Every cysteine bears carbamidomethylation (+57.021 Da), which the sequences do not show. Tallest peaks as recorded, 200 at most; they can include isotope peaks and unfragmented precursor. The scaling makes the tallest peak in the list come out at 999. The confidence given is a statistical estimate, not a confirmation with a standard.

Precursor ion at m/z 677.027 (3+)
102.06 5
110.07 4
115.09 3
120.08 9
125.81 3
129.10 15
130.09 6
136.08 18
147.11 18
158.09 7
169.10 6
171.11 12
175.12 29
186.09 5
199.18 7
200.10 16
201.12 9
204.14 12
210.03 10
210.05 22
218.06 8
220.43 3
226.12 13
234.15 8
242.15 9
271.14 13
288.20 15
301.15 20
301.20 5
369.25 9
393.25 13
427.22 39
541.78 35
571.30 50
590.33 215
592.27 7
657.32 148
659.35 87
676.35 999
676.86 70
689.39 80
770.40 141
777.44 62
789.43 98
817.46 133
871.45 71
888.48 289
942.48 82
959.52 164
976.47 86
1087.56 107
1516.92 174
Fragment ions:
Imm-E	102.06
y1-NH3	158.09
y1	175.12
int AQ	200.10
int QI	242.15
int AQA	271.14
y2	288.20
int TAQ	301.15
b7-H2O^2	427.22
b10^2	571.30
y5	590.33
b5	657.32
y6	689.39
b6	770.40
y7	817.46
b7	871.45
y8	888.48
b8	942.48
y9	959.52
Best hit: REEEILTAQAAQVSSQIR
Probability correct: 99%
Alternative assignments: n/a
Elemental formula: C84H145N27O31 | Monoisotopic mass: 2028.0600 Da | Bond coverage: 11 of 17 | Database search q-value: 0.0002 | Protein: Uncharacterized protein (CHLRE_01g001100v5, A0A2K3E4N7) | Location: 327-344 | Order not fixed by the main ion series: R1-I5, S14-Q16

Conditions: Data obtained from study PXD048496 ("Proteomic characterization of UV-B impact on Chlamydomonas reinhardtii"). The sample comes from Chlamydomonas reinhardtii. The proteins had been digested by trypsin. Which instrument? Q Exactive HF.